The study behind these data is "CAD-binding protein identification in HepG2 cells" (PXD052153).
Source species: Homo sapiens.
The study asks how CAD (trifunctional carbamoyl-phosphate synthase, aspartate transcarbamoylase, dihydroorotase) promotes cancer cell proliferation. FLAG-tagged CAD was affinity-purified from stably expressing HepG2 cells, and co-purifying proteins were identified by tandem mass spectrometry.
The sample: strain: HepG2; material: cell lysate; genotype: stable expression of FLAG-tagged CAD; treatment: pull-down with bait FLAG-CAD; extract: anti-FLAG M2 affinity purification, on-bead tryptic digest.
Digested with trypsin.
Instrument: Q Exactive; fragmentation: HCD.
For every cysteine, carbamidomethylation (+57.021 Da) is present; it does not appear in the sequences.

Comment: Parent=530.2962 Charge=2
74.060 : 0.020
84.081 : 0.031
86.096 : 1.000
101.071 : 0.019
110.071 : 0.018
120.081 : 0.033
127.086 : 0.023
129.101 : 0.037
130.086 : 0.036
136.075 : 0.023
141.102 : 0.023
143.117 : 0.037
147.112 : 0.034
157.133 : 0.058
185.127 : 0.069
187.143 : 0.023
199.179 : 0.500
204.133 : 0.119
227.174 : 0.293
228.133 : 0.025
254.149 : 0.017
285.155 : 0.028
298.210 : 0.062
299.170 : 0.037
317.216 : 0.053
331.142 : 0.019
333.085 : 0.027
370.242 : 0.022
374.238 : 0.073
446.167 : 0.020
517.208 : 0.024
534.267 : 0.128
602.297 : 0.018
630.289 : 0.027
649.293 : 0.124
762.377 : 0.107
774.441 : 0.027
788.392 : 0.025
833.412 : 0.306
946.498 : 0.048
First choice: no peptide assigned
Precursor neutral mass: 1058.578 Da